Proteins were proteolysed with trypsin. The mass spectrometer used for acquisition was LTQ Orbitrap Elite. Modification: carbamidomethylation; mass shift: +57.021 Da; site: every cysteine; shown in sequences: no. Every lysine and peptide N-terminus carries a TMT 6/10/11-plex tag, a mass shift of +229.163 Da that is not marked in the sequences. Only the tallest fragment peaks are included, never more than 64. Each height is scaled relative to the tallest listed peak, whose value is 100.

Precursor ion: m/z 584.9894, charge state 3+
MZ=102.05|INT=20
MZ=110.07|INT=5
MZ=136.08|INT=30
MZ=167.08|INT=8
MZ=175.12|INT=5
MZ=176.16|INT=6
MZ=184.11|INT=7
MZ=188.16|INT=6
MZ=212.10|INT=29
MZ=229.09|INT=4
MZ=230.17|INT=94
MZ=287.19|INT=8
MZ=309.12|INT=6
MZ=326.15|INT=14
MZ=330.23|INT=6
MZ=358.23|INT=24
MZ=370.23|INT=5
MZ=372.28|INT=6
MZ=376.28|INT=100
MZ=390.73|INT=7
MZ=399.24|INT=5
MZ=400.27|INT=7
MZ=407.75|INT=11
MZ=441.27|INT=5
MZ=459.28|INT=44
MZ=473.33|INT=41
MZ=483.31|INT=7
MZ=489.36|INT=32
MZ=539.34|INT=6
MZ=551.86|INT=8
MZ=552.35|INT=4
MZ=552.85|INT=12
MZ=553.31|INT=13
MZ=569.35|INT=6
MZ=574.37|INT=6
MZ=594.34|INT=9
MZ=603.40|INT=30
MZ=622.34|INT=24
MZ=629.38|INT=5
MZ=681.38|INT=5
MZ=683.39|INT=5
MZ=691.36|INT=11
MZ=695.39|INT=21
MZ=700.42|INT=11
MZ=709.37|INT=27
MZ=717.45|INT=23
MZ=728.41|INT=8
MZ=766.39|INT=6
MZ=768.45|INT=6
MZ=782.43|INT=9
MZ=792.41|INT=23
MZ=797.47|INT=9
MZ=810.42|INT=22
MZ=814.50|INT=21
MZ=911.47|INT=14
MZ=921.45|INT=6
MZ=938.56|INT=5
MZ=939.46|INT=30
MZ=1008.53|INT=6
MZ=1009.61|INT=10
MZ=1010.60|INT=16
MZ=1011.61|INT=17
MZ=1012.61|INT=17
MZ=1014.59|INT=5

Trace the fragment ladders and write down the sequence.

The precursor ion (m/z 584.9894, charge 3+) has a neutral mass of 1751.946 Da.

y ions read from the C-terminal end; the starting point is water plus a proton (19.018):
y1 376.28: +357.26 = K(+229.16)
y2 489.36: +113.08 = L/I
y3 603.40: +114.04 = N
y4 717.45: +114.05 = N
y5 814.50: +97.05 = P
Delta mass, final y ion to intact peptide (MH+): 938.45 = unidentified residues

b series, N-terminal residue first, counted from a proton (1.007):
b1 358.23: +357.22 = Q with the terminal +229.16
b2 459.28: +101.05 = T
b3 622.34: +163.06 = Y
b4 709.37: +87.03 = S
b5 810.42: +101.05 = T
b6 939.46: +129.04 = E

Matched peptide: QTYSTEPNNLK. Calculated mass: 1751.946 Da. Note that the steps do not separate L from I.

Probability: 99%
Assignments: 376.28 y1 | 230.17 tag ion | 459.28 b2 | 489.36 y2 | 939.46 b6 | 603.40 y3 | 136.08 imm. Y | 212.10 int. PN | 709.37 b4 | 358.23 b1 | 622.34 b3 | 717.45 y4 | 792.41 b5-H2O | 810.42 b5 | 814.50 y5 | 102.05 imm. E | 326.15 int. PNN | 911.47 a6 | 407.75 y5 2+ | 700.42 y4-NH3 | 691.36 b4-H2O | 594.34 a3 | 782.43 a5 | 797.47 y5-NH3 | 184.11 int. PN-CO | 330.23 a1 | 921.45 b6-H2O | 399.24 y5-NH3 2+ | 441.27 b2-H2O | 681.38 a4 | 229.09 int. NN